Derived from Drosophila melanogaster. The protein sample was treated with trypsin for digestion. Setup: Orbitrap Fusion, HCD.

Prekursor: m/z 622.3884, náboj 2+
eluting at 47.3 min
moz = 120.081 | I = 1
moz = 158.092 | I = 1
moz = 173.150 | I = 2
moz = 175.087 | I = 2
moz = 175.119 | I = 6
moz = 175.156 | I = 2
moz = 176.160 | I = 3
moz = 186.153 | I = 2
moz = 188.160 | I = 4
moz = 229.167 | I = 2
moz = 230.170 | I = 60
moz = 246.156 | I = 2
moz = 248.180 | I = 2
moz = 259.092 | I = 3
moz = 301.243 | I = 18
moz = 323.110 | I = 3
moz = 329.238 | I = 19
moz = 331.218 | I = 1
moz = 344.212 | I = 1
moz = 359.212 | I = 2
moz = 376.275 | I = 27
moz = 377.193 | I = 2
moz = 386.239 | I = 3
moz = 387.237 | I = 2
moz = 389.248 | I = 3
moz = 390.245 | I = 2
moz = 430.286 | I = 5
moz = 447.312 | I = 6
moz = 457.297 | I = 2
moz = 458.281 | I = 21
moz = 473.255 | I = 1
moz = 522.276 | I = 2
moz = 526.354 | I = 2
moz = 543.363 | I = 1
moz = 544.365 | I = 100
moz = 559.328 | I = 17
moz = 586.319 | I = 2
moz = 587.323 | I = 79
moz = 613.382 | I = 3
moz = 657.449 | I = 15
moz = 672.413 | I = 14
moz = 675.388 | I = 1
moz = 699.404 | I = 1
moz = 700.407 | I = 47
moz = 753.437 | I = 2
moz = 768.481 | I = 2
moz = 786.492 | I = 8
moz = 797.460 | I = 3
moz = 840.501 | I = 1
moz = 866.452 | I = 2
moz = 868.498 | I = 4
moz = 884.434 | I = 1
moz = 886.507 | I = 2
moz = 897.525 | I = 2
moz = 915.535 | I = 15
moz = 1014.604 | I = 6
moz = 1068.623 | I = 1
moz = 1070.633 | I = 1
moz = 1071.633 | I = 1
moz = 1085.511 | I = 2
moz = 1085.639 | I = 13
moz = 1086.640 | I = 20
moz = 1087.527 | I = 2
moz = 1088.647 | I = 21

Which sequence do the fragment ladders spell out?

The precursor has m/z 622.3884 and charge 2+, which gives a neutral mass of 1242.762 Da.

y ions: C-terminus first, starting mass water plus a proton (19.018):
y1 376.275: +357.257 = K(+229.16)
y2 447.312: +71.037 = A
y3 544.365: +97.053 = P
y4 657.449: +113.084 = L/I
y5 786.492: +129.043 = E
y6 915.535: +129.043 = E
Delta (MH+ - last y): 328.23 = V with the terminal +229.16

b series, read from the N-terminus, beginning at a proton (1.007):
b1 329.238: +328.231 = V with the terminal +229.16
b2 458.281: +129.043 = E
b3 587.323: +129.042 = E
b4 700.407: +113.084 = L/I
b5 797.460: +97.053 = P
b6 868.498: +71.038 = A
Step from the final b ion to the whole peptide (MH+ - H2O): 357.26 = K(+229.16)

[+229.1629]-VEEIPAK[+229.1629] is the matched peptide, and its calculated mass is 1242.759 Da. The masses do not tell L from I, so that choice is not read from the ladders.

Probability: 99%
Peak labels:
y(1): 376.275
y(2): 447.312
y(3): 544.365
y(4): 657.449
y(5): 786.492
y(6): 915.535
b(1): 329.238
b(2): 458.281
b(3): 587.323
b(4): 700.407
b(5): 797.460
b(6): 868.498
y(3)-H2O: 526.354
y(5)-H2O: 768.481
y(6)-H2O: 897.525
a(1): 301.243
a(2): 430.286
a(3): 559.328
a(4): 672.413
a(6): 840.501
precursor-H2O++: 613.382
int. EE: 259.092
tag ion: 230.170